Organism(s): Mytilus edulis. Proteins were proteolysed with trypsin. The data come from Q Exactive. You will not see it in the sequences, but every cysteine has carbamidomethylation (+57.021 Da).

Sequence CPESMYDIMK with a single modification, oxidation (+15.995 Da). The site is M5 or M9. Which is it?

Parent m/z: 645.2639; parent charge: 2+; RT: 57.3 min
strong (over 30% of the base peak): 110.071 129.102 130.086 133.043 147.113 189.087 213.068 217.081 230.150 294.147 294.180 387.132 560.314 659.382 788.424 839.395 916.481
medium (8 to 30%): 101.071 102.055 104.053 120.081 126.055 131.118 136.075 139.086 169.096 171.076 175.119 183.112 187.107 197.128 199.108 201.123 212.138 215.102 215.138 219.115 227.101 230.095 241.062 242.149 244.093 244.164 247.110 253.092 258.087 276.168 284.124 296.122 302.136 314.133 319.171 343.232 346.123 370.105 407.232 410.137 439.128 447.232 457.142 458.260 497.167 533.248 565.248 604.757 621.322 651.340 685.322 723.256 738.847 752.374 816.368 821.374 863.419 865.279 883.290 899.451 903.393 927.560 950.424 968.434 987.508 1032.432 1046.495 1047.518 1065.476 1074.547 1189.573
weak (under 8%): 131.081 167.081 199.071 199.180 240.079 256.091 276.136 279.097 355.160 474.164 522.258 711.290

Assigned site M9: CPESMYDIM[Oxidation]K. Localization to M9 is in line with y2 at 294.147, y5 at 685.322 and b7 at 883.290; localization to M5 is not.

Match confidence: 99%
Explained peaks: 102.055 [imm E] | 104.053 [imm M] | 129.102 [y1-H2O] | 130.086 [y1-NH3] | 133.043 [a1] | 136.075 [imm Y] | 147.113 [y1] | 230.095 [a2] | 230.150 [y2-CH4SO] | 240.079 [b2-H2O] | 258.087 [b2] | 276.136 [y2-H2O] | 294.147 [y2] | 296.122 [int PES-H2O] | 314.133 [int PES] | 343.232 [y3-CH4SO] | 387.132 [b3] | 407.232 [y3] | 410.137 [int MYD] | 458.260 [y4-CH4SO] | 474.164 [b4] | 497.167 [int SMYD] | 522.258 [y4] | 533.248 [y9-CH4SO^2] | 565.248 [y9^2] | 621.322 [y5-CH4SO] | 685.322 [y5] | 816.368 [y6] | 839.395 [y7-CH4SO] | 865.279 [b7-H2O] | 883.290 [b7] | 903.393 [y7] | 968.434 [y8-CH4SO] | 1032.432 [y8]